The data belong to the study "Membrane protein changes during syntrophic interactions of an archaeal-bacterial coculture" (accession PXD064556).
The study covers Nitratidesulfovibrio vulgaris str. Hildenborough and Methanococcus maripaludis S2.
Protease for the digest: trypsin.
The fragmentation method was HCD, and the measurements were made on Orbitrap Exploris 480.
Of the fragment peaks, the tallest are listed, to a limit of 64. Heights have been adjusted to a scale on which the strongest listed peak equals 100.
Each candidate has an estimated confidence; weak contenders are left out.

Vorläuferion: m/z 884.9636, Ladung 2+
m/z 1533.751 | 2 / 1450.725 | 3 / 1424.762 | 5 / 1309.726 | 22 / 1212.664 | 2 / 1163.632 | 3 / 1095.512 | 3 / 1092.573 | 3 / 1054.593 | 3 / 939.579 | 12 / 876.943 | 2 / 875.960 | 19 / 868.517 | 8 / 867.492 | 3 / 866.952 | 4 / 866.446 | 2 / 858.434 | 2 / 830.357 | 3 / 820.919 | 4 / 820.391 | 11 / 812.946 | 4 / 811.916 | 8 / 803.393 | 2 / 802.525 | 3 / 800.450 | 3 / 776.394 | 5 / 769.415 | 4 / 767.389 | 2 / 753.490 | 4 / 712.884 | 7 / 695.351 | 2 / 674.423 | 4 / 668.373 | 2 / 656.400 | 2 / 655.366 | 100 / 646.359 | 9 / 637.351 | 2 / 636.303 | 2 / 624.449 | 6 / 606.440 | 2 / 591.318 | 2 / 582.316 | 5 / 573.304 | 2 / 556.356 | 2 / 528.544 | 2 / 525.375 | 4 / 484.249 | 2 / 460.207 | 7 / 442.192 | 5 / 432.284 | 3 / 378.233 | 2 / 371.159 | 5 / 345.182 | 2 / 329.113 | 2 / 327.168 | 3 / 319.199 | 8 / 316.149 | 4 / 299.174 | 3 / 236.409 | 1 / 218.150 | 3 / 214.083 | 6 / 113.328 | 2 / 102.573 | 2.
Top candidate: GSSLDPSADHKNKLTAK
Estimated confidence: 99%
Elemental formula: C74H125N23O27
Calculated monoisotopic mass: 1767.9115 Da
Bonds covered: 13 of 16
Species: Methanococcus maripaludis
Order not fixed by the main ion series: G1-S2, S7-A8, N12-K13
Peak labels:
214.083 → b3-H2O
218.150 → y2
316.149 → internal SLD
319.199 → y3
327.168 → b4-H2O
345.182 → b4
371.159 → internal DPSA
432.284 → y4
442.192 → b5-H2O
460.207 → b5
646.359 → y12-H2O²⁺
655.366 → y12²⁺
674.423 → y6
712.884 → y13²⁺
767.389 → b15-H2O²⁺
769.415 → y14²⁺
776.394 → b15²⁺
802.525 → y7
803.393 → b16-NH3²⁺
811.916 → b16²⁺
812.946 → y15²⁺
830.357 → b9
875.960 → precursor-H2O²⁺
939.579 → y8
1054.593 → y9
1095.512 → b11
1212.664 → y11
1309.726 → y12
1424.762 → y13
1450.725 → b14
1533.751 → b15-H2O